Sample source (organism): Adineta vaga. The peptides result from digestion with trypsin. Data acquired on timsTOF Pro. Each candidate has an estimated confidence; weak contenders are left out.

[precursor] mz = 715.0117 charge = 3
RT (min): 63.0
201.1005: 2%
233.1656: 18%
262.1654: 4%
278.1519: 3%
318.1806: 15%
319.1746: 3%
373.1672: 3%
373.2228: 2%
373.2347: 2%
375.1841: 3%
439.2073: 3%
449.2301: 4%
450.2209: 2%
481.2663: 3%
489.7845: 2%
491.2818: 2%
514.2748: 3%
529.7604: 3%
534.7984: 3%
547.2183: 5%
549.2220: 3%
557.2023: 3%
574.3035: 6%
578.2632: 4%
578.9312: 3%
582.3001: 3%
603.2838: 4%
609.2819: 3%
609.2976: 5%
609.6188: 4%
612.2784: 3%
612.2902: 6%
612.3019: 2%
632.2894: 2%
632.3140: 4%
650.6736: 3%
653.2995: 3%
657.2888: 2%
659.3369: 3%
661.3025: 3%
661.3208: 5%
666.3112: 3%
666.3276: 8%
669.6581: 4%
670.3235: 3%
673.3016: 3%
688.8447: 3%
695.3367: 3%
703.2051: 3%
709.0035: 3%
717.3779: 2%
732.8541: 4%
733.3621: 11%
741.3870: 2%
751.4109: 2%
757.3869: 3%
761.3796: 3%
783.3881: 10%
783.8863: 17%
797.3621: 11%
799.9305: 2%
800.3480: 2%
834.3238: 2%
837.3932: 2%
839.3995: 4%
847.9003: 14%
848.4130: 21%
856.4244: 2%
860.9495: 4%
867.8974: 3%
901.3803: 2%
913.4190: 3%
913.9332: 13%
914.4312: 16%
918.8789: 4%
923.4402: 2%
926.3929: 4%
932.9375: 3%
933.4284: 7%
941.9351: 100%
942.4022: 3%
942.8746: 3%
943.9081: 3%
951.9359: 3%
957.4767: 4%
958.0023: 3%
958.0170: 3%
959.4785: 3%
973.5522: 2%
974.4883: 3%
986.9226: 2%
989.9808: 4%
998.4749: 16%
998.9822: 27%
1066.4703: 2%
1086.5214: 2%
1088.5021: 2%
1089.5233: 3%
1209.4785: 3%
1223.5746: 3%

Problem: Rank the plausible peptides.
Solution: FLGMETAGIHETTYNSIMK (99%)

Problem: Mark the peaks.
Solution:
941.9351 y17++
998.9822 y18++ isotope
233.1656 a2
783.8863 y14++ isotope
998.4749 y18++
318.1806 b3
847.9003 y15++
783.3881 y14++
933.4284 b17++
574.3035 y5-H2O
612.2902 y10++
957.4767 y8
989.9808 y18-NH3++
449.2301 b4
732.8541 y13++
603.2838 y10-H2O++
609.6188 y16+++ isotope
839.3995 y7-NH3
578.2632 b5
913.4190 y16++
1223.5746 y10
709.0035 precursor-H2O+++
932.9375 y17-H2O++
278.1519 y2
609.2819 y16+++
661.3025 b6-H2O
867.8974 b16-H2O++
856.4244 y7
1086.5214 y9